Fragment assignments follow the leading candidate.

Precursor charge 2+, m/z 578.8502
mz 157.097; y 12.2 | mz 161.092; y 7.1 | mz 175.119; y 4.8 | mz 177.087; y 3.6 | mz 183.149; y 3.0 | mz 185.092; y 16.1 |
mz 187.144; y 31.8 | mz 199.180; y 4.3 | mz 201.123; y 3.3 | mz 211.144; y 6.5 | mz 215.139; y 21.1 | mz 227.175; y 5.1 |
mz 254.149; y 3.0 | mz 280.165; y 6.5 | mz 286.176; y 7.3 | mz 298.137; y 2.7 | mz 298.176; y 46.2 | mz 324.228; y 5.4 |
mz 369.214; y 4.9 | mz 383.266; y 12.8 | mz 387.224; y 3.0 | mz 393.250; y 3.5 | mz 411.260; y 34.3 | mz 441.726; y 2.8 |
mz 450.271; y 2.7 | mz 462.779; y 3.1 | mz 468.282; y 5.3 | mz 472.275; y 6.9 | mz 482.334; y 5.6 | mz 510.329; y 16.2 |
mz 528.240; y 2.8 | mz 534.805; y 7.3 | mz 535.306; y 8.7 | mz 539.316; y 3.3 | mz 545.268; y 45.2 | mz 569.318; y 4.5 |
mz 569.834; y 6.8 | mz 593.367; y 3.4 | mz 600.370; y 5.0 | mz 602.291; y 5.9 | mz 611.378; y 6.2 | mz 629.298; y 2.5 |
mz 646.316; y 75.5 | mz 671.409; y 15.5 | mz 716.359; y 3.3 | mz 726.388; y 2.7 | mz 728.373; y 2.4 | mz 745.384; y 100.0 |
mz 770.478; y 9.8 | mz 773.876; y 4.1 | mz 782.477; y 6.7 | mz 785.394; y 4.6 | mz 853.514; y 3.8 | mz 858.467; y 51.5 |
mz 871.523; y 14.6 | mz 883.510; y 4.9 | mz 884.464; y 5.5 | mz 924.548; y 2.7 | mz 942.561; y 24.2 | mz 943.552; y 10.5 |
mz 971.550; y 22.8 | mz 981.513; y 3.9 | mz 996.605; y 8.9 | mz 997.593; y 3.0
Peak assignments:
* 161.092 = y2 +AA
* 472.275 = y5 +PTI
* 600.370 = y6 +K
* 671.409 = y7 +A
* 770.478 = y8 +V
* 871.523 = y9 +T
* 942.561 = y10 +A
* 215.139 = b2 +TL
* 286.176 = b3 +A
* 387.224 = b4 +T
* 782.477 = b8
* 996.605 = b10 +TI
* 853.514 = y9-H2O
* 924.548 = y10-H2O
* 462.779 = y10-H2O^2
* 369.214 = b4-H2O
* 468.282 = b5-H2O
* 539.316 = b6-H2O
* 187.144 = a2
Candidates: {"TLATVAKPTIAA": 0.99}
PTMs: none | Formula: C52H93N13O16 | Intensity explained: 24% | Backbone bonds with an ion: 8 of 11 | Protein: 1,4-dihydroxy-2-naphthoyl-CoA synthase (menB2, A0A0D8FPT0) | Organism: Ferrimicrobium acidiphilum | Cleavage: one end was not made by the enzyme | Residues the ladder does not order: T1-L2, T9-I10

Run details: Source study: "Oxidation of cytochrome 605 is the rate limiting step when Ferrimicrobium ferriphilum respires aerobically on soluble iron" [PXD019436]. The specimen is from Ferrimicrobium acidiphilum DSM 19497. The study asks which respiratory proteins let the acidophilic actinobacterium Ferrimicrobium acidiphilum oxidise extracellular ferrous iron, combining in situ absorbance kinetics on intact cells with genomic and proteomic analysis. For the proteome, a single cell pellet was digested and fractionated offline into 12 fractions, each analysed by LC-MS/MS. Experimental condition: strain: DSM 19497; material: cells. Proteins were cut into peptides with trypsin. How were the spectra acquired? On Orbitrap Fusion, using HCD.